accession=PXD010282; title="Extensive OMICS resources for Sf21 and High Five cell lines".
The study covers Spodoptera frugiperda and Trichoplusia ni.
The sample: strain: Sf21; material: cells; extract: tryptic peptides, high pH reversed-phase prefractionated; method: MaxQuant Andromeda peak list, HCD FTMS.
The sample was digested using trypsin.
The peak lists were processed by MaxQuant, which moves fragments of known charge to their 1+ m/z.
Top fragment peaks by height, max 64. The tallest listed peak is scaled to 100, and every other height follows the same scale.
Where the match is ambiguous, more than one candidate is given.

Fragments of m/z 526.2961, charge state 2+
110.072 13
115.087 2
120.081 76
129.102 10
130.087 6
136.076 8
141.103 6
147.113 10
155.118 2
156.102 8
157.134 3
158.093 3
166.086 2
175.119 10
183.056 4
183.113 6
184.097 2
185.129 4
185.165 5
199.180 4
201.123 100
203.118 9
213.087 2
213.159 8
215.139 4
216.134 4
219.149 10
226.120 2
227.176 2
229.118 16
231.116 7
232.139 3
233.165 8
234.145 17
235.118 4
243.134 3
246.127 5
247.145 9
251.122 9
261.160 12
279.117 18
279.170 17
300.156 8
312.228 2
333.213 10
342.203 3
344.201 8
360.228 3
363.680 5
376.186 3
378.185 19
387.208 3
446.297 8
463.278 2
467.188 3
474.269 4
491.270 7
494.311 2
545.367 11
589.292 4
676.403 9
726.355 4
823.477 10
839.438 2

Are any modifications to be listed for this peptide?
No reportable modification.

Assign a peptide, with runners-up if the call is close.
DIFMVLVSK
Posterior probability: 99%

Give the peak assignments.
201.123 a2, 120.081 imm F, 378.185 internal-FMV, 279.117 internal-FM, 234.145 y2, 229.118 b2, 261.160 internal-IF, 545.367 y5, 129.102 y1-H2O, 147.113 y1, 823.477 y7, 333.213 y3, 676.403 y6, 251.122 internal-FM-CO, 344.201 internal-MVL, 213.159 internal-VL, 446.297 y4, 233.165 internal-IF-CO, 491.270 internal-IFMV, 231.116 internal-MV, 130.087 y1-NH3, 185.165 internal-VL-CO, 216.134 y2-H2O, 215.139 y4-NH3^2, 376.186 b3, 312.228 internal-VLV

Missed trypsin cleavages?
No missed sites.

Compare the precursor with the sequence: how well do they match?
The m/z calculates to 526.2965, so the error is -0.7 ppm.

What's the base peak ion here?
Peak m/z 201.123 -> a2: the first 2 residues (DI), charge 1+, minus CO.

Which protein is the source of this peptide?
Uncharacterized protein LOC118276972 (LOC118276972, A0A9R0EQR7, Spodoptera frugiperda), residues 438 to 446 (not unique: other genes encoding it, 1).